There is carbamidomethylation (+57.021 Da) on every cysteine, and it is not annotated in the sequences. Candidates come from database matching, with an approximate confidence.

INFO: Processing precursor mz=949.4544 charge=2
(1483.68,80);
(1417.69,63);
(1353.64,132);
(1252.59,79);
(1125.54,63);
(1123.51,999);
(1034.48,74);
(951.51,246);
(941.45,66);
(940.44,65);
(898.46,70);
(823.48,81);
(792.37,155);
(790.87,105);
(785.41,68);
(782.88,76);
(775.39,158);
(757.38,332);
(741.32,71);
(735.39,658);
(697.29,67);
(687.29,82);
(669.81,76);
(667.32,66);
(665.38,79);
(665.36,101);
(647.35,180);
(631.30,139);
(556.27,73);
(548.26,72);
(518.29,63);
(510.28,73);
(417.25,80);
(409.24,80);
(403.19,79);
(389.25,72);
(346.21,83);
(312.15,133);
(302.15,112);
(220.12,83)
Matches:
  AFVVETQPCMPQTPHR (90%)
Modifications: only the fixed ones
Molecular formula: C82H128N24O24S2
Monoisotopic mass: 1896.8975 Da
Matched intensity: 54%
From protein: Signal transducer and activator of transcription 2 (STAT2, P52630)
Taxon: Homo sapiens
Residues the ladder does not order: A1-V3, E5-T6, P8-M10, P11-Q12, P14-R16
Labelled peaks:
346.21: internal FVV
389.25: a4+
409.24: y3+
417.25: b4+
510.28: y4+
647.35: b6+
735.39: y6+
741.32: y12++
757.38: b7-H2O+
775.39: b7+
790.87: y13++
940.44: precursor-H2O++
1123.51: y9+

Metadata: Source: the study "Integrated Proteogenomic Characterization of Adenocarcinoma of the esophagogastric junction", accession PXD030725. The sample material stems from Homo sapiens. Experimental condition: material: esophagogastric junction tissue. Cleavage enzyme: trypsin. Mass spectrometer: autoflex.